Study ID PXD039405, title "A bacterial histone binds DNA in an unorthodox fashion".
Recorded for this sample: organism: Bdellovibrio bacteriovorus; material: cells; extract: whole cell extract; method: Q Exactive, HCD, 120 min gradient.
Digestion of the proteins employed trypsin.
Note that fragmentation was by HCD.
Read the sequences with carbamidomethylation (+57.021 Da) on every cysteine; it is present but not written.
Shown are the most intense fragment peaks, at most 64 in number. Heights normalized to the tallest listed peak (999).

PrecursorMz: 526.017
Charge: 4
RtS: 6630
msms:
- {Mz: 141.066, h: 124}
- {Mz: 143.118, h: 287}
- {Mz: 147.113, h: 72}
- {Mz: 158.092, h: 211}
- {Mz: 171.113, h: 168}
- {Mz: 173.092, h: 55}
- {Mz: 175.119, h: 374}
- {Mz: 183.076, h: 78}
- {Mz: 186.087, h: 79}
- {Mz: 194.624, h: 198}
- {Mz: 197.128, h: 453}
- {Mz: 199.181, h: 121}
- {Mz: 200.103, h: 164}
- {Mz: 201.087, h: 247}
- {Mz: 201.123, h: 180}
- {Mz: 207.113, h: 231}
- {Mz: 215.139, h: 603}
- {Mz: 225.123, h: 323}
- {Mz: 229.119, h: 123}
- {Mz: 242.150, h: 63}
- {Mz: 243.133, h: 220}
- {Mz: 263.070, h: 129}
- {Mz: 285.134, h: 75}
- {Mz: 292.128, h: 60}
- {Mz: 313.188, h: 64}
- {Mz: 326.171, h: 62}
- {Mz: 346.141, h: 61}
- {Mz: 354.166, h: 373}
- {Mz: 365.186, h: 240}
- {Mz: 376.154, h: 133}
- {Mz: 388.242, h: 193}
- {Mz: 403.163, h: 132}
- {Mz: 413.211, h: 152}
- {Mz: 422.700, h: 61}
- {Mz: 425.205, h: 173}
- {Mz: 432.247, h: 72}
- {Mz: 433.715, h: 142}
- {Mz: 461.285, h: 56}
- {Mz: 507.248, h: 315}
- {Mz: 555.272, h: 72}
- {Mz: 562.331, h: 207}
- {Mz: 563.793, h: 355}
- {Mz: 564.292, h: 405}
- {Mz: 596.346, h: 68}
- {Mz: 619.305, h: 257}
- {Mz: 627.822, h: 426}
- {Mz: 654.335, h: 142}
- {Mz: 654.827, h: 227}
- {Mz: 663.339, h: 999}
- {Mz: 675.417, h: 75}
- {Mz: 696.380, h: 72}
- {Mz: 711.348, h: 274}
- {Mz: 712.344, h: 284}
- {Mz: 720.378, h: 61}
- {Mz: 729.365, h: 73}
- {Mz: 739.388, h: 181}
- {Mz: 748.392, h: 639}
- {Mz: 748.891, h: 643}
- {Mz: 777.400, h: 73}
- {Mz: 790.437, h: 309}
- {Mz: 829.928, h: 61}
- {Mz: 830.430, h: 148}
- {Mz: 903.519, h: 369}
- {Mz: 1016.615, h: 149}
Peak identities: int GI-CO at 143.118 | y(1)-NH3 at 158.092 | int GI at 171.113 | int EA-CO at 173.092 | y(1) at 175.119 | int EA-H2O at 183.076 | y(3)^2 at 194.624 | int AQ at 200.103 | int EA at 201.087 | a(2) at 215.139 | b(2)-H2O at 225.123 | int QI at 242.150 | b(2) at 243.133 | int FH at 285.134 | int AYG at 292.128 | int IAQ at 313.188 | b(3)-H2O at 354.166 | y(6)^2 at 365.186 | y(3) at 388.242 | b(4)-H2O at 425.205 | y(7)^2 at 433.715 | y(8)^2 at 507.248 | y(9)-NH3^2 at 555.272 | y(9)^2 at 563.793 | y(9)^2 M+1 at 564.292 | y(10)-NH3^2 at 619.305 | y(10)^2 at 627.822 | y(11)-H2O^2 at 654.335 | y(11)-NH3^2 at 654.827 | y(11)^2 at 663.339 | y(6)-H2O at 711.348 | y(6)-NH3 at 712.344 | y(6) at 729.365 | y(13)-H2O^2 at 739.388 | y(13)^2 at 748.392 | y(13)^2 M+1 at 748.891 | y(14)^2 at 829.928
Putative IDs:
1. ELEAYGIAQIFHPEDGRR: secure
PTMs: none
Chemical formula: C93H141N27O29
Monoisotopic mass: 2100.0389 Da
Intensity explained: 72%
Bond coverage: 11 of 17
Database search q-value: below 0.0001
Protein match: Fused isobutyryl-CoA mutase (icmF, Q6MLZ8)
Location: 108-125
Neutral mass: 2100.039 Da
Stretches of unproven order: E1-L2, E3-A4, G6-I7, P13-D15, G16-R17
Apparently also in the isolation window: NADM(+15.99)LLLDLTTGKR/3 at m/z 526.29, with b(2) at 186.087 | y(4) at 461.285 | y(5) at 562.331 | y(6) at 675.417 | y(7) at 790.437 | y(9) at 1016.615